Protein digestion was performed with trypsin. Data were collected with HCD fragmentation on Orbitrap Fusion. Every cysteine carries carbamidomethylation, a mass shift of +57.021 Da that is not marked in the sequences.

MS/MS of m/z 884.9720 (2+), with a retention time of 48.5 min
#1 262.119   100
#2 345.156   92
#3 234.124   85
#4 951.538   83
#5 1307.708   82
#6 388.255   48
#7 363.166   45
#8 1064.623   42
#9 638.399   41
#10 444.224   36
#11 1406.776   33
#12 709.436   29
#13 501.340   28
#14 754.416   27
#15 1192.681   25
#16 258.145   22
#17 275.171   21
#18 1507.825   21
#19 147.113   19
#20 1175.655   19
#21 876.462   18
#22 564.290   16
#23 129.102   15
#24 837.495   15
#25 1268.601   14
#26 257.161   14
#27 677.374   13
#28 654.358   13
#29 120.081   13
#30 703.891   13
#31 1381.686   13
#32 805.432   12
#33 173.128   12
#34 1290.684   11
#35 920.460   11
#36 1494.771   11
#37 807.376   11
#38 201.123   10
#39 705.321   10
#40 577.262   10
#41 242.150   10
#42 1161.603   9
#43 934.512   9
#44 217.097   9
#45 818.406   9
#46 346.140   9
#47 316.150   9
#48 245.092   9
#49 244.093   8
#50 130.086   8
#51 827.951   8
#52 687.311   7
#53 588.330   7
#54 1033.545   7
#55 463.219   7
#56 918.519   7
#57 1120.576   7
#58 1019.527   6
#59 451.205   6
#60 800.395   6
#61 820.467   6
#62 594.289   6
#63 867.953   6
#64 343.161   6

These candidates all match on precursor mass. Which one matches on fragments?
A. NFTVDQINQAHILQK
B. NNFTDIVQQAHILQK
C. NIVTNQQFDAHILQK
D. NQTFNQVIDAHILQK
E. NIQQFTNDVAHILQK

A = NFTVDQINQAHILQK. How many b and y ions match? 25 for A, 13 for B, 10 for C, 10 for D and 10 for E.

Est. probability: 99%
Matched peaks:
120.081,immonium F
129.102,y1-H2O
130.086,y1-NH3
147.113,y1
173.128,internal-TV-CO
201.123,internal-TV
234.124,a2
242.150,internal-QI
244.093,internal-DQ
245.092,b2-NH3
257.161,y2-H2O
258.145,y2-NH3
262.119,b2
275.171,y2
316.150,internal-TVD
343.161,internal-VDQ
345.156,b3-H2O
346.140,b3-NH3
363.166,b3
388.255,y3
444.224,b4-H2O
451.205,internal-NQAH
463.219,internal-FTVD
501.340,y4
577.262,b5
588.330,y10-NH3 2+
638.399,y5
654.358,y11 2+
687.311,b6-H2O
703.891,y12 2+
705.321,b6
709.436,y6
754.416,y13 2+
800.395,b7-H2O
818.406,b7
820.467,y7-NH3
827.951,y14 2+
837.495,y7
876.462,precursor-NH3 2+
934.512,y8-NH3
951.538,y8
1064.623,y9
1175.655,y10-NH3
1192.681,y10
1268.601,b11
1290.684,y11-NH3
1307.708,y11
1381.686,b12
1406.776,y12
1494.771,b13
1507.825,y13